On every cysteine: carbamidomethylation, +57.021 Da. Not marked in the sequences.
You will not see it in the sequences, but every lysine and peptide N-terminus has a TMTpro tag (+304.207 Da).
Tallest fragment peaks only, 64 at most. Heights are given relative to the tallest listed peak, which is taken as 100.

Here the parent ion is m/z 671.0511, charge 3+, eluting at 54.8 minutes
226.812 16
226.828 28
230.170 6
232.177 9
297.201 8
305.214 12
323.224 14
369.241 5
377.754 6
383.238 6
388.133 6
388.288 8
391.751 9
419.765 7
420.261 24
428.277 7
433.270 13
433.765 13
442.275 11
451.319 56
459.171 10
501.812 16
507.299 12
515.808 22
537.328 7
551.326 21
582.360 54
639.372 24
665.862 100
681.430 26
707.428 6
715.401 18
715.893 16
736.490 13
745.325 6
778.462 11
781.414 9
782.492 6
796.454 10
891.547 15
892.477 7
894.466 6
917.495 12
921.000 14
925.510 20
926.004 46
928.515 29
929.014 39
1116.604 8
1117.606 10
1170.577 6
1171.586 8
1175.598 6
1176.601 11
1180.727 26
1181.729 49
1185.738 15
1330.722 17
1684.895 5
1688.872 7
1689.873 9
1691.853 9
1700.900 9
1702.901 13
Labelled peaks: y1 451.319; y2 582.360; y3 681.430; y4 796.454; b3 2+ 323.224; b4 782.492; b4 2+ 391.751; b5 2+ 442.275; b6 2+ 515.808; b7 2+ 551.326; b9 1330.722; b9 2+ 665.862; b10 2+ 715.401; y5-H2O 892.477; b4-NH3 2+ 383.238; b5-H2O 2+ 433.270; b5-NH3 2+ 433.765; b6-NH3 2+ 507.299; intact tag 305.214
First choice: RIAHTFANDVMK - 99%
Formula: C77[13C]14H149N21[15N]4O23S
Theoretical neutral mass: 2010.1330 Da
Precursor mass error: -0.8 ppm
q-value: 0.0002
Source protein: Tol-Pal system protein TolB (tolB, Q6MRB2)
Residues: 160-171
Order not fixed by the main ion series: R1-A3
Likely also present: TTVTALK (2+, m/z 671.43): b4 707.428; y4 736.490; b5 778.462; b6 891.547

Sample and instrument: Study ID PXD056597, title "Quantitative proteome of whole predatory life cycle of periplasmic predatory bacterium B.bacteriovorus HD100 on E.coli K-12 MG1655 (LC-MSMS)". Sample species: Bdellovibrio bacteriovorus HD100. Sample details: strain: HD100 and K-12 MG1655; material: cell pellet; genotype: wild type; medium: Ca/HEPES buffer. The proteins underwent trypsin digestion. MS used: Orbitrap Fusion Lumos.